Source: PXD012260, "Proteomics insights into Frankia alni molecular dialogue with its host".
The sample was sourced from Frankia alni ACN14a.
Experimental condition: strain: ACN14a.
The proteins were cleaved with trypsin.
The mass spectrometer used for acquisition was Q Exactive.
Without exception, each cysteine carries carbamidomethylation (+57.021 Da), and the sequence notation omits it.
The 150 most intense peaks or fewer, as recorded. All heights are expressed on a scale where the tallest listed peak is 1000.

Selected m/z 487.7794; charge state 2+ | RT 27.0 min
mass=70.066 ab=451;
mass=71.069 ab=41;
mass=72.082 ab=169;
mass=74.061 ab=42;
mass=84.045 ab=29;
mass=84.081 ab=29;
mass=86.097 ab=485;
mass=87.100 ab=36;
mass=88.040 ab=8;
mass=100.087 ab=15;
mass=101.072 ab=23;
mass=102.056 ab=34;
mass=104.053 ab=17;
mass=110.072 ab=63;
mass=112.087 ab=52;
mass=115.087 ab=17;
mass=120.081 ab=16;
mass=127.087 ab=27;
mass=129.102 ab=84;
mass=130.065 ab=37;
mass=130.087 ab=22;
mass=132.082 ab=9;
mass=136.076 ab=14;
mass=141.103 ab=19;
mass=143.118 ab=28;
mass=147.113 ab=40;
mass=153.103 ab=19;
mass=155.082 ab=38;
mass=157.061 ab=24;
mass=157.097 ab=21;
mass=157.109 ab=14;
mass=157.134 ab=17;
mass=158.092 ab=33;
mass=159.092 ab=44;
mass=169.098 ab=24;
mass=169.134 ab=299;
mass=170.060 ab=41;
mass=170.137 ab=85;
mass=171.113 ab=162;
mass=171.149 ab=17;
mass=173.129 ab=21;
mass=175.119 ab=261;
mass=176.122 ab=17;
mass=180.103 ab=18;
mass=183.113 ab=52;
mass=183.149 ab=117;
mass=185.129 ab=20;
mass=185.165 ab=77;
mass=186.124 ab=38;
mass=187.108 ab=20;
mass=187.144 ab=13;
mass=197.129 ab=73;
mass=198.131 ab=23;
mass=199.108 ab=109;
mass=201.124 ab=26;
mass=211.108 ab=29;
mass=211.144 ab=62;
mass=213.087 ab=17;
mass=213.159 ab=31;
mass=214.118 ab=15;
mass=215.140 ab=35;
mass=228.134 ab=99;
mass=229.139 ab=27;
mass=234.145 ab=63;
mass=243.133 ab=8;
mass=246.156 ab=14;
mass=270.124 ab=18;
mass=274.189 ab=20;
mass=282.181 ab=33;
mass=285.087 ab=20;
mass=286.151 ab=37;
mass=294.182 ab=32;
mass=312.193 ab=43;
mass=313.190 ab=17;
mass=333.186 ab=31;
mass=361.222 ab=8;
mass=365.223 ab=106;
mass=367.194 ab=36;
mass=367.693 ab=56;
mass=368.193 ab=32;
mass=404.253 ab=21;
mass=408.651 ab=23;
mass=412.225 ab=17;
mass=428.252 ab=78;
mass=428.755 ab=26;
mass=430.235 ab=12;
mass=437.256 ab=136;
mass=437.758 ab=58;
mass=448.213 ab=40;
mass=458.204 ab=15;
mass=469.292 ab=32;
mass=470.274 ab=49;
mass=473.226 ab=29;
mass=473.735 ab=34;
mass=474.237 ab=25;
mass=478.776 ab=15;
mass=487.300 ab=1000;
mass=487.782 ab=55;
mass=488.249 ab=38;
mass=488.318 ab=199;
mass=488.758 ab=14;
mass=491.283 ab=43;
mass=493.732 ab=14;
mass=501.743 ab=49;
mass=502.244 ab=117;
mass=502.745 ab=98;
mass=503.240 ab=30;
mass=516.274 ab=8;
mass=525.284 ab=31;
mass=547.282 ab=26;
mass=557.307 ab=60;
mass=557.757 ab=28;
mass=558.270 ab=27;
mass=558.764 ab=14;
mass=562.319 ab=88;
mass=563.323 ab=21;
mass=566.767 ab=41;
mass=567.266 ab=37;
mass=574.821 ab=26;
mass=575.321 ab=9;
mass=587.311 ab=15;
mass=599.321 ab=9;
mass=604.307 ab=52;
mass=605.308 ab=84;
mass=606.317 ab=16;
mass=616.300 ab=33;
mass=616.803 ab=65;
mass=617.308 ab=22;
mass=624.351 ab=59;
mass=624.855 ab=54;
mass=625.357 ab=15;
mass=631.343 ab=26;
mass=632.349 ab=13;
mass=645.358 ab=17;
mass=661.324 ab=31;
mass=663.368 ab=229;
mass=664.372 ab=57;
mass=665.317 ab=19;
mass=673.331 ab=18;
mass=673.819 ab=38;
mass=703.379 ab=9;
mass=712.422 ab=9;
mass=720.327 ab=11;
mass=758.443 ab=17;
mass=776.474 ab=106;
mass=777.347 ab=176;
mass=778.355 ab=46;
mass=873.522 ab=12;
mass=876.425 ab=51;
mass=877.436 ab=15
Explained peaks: 70.066 immonium P | 71.069 immonium P isotope | 74.061 a1 | 84.081 immonium K-NH3 | 86.097 immonium L/I | 87.100 immonium L/I isotope | 129.102 y1-H2O | 130.087 y1-NH3 | 147.113 y1 | 171.113 a2 | 199.108 b2 | 234.145 y2 | 294.182 b3-H2O | 312.193 b3 | 404.253 y4 | 428.252 y9-H2O++ | 428.755 y9-H2O++ isotope | 437.256 y9++ | 437.758 y9++ isotope | 478.776 prec-H2O++ | 487.782 prec++ | 491.283 y5 | 562.319 y6 | 563.323 y6 isotope | 645.358 y7-H2O | 663.368 y7 | 664.372 y7 isotope | 758.443 y8-H2O
Peptide: TPLTASGLSK, 99%
Molecular formula: C42H75N11O15
Calculated monoisotopic mass: 973.5444 Da
Matched intensity: 30%
Bonds covered: 8 of 9
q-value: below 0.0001
Species: Frankia alni
Stretches of unproven order: G7-L8